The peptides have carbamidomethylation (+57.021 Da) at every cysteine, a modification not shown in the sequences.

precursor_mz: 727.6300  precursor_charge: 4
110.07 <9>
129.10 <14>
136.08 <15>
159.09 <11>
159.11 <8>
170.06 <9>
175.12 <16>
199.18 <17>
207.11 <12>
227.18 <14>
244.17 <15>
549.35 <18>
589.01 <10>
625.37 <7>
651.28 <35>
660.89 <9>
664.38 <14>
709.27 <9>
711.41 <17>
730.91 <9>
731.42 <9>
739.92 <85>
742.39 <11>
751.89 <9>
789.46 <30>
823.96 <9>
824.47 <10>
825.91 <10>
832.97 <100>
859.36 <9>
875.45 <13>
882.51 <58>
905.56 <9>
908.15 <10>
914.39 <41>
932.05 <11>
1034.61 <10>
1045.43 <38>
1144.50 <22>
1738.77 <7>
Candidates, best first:
1. WPLDTDADMVVSVGTASKELKDFKVR | 98%
Elemental formula: C129H207N33O41S | Error: +2.1 ppm | Bond coverage: 14 of 25 | Protein match: Protein-arginine deiminase type-1 (PADI1, Q9ULC6)
Ion assignments:
- immonium W, 159.09
- y1, 175.12
- y4, 549.35
- y10^2, 625.37
- y11^2, 660.89
- y5, 664.38
- y12^2, 711.41
- y13-H2O^2, 730.91
- y13^2, 739.92
- y14^2, 789.46
- y15-H2O^2, 823.96
- y15-NH3^2, 824.47
- y15^2, 832.97
- y16^2, 882.51
- y7, 905.56
- b8, 914.39
- y17^2, 932.05
- y8, 1034.61
- b9, 1045.43
- b10, 1144.50

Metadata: The sample analysed here came from Homo sapiens. The digesting enzyme was trypsin. These are HCD spectra.